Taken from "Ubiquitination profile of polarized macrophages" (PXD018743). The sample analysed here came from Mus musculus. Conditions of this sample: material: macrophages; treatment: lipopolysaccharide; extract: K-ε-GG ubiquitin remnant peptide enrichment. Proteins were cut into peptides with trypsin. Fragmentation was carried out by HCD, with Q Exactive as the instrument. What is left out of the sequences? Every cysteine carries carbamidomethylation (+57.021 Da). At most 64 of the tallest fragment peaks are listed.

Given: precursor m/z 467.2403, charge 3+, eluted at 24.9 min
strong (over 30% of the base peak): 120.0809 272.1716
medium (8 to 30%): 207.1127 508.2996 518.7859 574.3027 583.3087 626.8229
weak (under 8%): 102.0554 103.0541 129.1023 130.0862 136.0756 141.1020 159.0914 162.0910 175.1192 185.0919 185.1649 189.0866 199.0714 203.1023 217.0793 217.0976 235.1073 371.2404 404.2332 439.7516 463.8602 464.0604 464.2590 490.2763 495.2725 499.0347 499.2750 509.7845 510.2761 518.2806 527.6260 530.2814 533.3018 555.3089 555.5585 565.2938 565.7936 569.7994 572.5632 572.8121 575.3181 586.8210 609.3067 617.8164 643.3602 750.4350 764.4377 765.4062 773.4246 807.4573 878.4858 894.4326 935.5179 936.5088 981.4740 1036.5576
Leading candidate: FSETGAGK[+114.0429]HVPR
ID confidence: confident
Share of listed intensity explained: 72%; Backbone bonds with an ion: 11 of 11; Cleavage: one end was not made by the enzyme
Annotation:
- y1 +R, 175.1192
- y2 +P, 272.1716
- y3 +V, 371.2404
- y4 +H, 508.2996
- y5 +K[+114.0429], 750.4350
- y6 +G, 807.4573
- y6^2, 404.2332
- y7^2 +A, 439.7516
- y8 +G, 935.5179
- y9 +T, 1036.5576
- y9^2, 518.7859
- y10^2 +E, 583.3087
- y11^2 +S, 626.8229
- b2 +FS, 235.1073
- y9-H2O^2, 509.7845
- y9-NH3^2, 510.2761
- y10-H2O^2, 574.3027
- y11-H2O^2, 617.8164
- b2-H2O, 217.0976
- a2, 207.1127
- immonium E, 102.0554
- immonium F, 120.0809